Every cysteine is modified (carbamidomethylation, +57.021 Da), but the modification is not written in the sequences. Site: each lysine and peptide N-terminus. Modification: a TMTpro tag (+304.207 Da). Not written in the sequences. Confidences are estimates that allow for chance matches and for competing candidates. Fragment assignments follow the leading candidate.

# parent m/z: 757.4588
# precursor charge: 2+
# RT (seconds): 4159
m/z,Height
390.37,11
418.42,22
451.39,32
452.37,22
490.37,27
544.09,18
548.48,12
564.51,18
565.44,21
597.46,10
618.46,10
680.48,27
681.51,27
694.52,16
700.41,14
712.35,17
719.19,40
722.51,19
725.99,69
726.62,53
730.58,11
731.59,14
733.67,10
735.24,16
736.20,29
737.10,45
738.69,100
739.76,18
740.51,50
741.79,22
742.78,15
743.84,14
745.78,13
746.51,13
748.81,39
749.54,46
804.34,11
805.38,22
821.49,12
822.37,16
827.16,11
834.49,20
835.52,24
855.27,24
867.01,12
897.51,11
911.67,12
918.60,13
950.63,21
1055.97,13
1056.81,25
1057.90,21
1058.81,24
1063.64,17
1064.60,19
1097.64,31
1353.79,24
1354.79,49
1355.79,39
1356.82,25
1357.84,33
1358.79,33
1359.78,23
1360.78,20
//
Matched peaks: a1 (390.37) | b1 (418.42) | y1 (451.39) | b3 (618.46) | y3 (680.48) | parent-H2O^2 (748.81) | b5 (834.49) | b7 (1063.64)
Proposed peptide: ISLTDTQK (prob. 0.85)
PTMs: only the fixed ones | Calculated mass: 1512.9009 Da | Backbone bonds with an ion: 4 of 7 | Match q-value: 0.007 | From protein: Golgi transport 1B (Golt1b, B0BNB0) | Observed mass: 1512.903 Da | Order not fixed by the main ion series: S2-L3, T4-D5, T6-Q7

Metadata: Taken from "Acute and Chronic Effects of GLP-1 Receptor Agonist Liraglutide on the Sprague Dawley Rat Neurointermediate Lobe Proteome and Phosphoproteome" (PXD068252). The sample under study is from Rattus norvegicus. Sample conditions: material: neurointermediate lobe of pituitary; strain: Sprague Dawley; fraction: 12. enzyme=trypsin. Instrument: Orbitrap Fusion Lumos, CID. Fragment tolerance: 0.5 m/z.